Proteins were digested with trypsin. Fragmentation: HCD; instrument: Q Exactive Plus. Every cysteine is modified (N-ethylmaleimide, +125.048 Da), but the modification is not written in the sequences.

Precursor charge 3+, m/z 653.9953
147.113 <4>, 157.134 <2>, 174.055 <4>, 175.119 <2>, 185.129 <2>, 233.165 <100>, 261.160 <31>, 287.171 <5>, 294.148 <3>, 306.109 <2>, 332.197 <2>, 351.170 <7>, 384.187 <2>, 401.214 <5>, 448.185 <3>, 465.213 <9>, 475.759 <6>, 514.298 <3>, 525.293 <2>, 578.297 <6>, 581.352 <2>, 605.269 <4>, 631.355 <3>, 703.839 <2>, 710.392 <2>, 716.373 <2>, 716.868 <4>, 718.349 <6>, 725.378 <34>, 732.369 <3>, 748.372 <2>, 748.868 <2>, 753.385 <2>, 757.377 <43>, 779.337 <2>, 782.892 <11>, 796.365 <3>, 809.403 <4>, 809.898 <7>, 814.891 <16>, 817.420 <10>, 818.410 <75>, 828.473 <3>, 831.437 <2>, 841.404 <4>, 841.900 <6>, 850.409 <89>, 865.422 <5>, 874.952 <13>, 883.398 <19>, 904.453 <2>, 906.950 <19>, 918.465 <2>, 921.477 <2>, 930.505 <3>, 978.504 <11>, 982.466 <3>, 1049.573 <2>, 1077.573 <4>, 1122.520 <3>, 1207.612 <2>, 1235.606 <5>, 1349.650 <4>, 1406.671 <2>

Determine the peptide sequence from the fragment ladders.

Neutral mass 1958.964 Da (precursor m/z 653.9953, 3+).

y fragments, read from the C-terminus, starting with one water and one proton (19.018):
y1 147.113: +128.095 = K
y2 294.148: +147.035 = M(+15.99)
y3 351.170: +57.022 = G
y4 465.213: +114.043 = N
y5 578.297: +113.084 = L/I
y ion 796.365: +218.068 = a gap consistent with A + M(+15.99), or M + S
y ion 883.398: +87.033 = S
y ion 982.466: +99.068 = V
What remains between the final y ion and the whole peptide (MH+)? 977.51 = a stretch that the mass alone does not identify

Here is the b series, read from the N-terminus and starting from a proton (1.007):
b2 261.160: +260.153 = a gap consistent with F + L/I
b3 332.197: +71.037 = A
b ion 865.422: +533.225 = a stretch that the mass alone does not identify
b ion 978.504: +113.082 = L/I
b ion 1077.573: +99.069 = V

These steps get as far as [260.153 Da]A[533.225 Da]LVS[218.068 Da]LNGM(+15.99)K, leaving the gaps open. L = Leu or Ile.

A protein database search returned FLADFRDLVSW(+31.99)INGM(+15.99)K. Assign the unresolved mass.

Gap 260.153 -> FL (260.152)
Gap 533.225 -> DFRD (533.223)
Gap 218.068 -> W(+31.99) (218.069)
Whole peptide: calculated 1958.956 Da, measured 1958.964.

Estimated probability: 90%
Marked peaks:
147.113	y1
294.148	y2
351.170	y3
465.213	y4
578.297	y5
796.365	y6
883.398	y7
982.466	y8
757.377	y12^2+
814.891	y13^2+
850.409	y14^2+
906.950	y15^2+
261.160	b2
332.197	b3
865.422	b7
978.504	b8
1077.573	b9
287.171	y3-CH4SO
401.214	y4-CH4SO
448.185	y4-NH3
514.298	y5-CH4SO
732.369	y6-CH4SO
779.337	y6-NH3
918.465	y8-CH4SO
1349.650	y11-NH3
725.378	y12-CH4SO^2+
748.868	y12-NH3^2+
782.892	y13-CH4SO^2+
818.410	y14-CH4SO^2+
841.404	y14-H2O^2+
841.900	y14-NH3^2+
874.952	y15-CH4SO^2+
233.165	a2
1049.573	a9
157.134	int(LA-CO)
185.129	int(LA)
306.109	int(SW(+31.99))